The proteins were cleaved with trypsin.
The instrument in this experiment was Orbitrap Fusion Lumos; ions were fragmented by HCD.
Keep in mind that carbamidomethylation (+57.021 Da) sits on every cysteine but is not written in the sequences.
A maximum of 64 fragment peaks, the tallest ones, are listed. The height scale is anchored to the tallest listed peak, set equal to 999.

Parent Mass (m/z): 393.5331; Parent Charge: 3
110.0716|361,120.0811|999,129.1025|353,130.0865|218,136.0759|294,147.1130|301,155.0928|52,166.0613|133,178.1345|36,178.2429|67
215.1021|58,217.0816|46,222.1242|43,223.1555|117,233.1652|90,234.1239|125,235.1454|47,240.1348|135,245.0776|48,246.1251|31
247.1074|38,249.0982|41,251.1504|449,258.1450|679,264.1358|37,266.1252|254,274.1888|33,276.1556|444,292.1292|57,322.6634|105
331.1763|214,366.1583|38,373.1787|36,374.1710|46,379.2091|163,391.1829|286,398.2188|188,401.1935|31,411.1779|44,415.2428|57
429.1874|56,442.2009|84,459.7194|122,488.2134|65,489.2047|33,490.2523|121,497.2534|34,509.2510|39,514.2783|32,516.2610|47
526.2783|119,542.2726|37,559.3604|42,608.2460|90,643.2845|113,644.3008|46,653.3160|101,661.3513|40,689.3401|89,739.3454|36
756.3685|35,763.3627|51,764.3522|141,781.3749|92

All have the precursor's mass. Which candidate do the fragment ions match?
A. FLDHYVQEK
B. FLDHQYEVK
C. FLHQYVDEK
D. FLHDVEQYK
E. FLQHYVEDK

Candidate C. A count of matched b and y ions gives 4 for A, 3 for B, 11 for C, 6 for D and 8 for E.

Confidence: very high, 99%
Assigned peaks: 147.1130 (y1 +K); 276.1556 (y2 +E); 391.1829 (y3 +D); 490.2523 (y4 +V); 653.3160 (y5 +Y); 781.3749 (y6 +Q); 459.7194 (y7++ +H); 516.2610 (y8++ +L); 398.2188 (b3 +FLH); 526.2783 (b4 +Q); 689.3401 (b5 +Y); 129.1025 (y1-H2O); 130.0865 (y1-NH3); 258.1450 (y2-H2O); 763.3627 (y6-H2O); 764.3522 (y6-NH3); 509.2510 (b4-NH3); 233.1652 (a2); 661.3513 (a5); 215.1021 (int(VD)); 217.0816 (int(DE-CO)); 223.1555 (int(LH-CO)); 245.0776 (int(DE)); 251.1504 (int(LH)); 264.1358 (int(QY-CO)); 266.1252 (int(HQ)); 292.1292 (int(QY)); 379.2091 (int(LHQ)); 429.1874 (int(HQY)); 542.2726 (int(LHQY)); 110.0716 (imm(H)); 120.0811 (imm(F)); 136.0759 (imm(Y))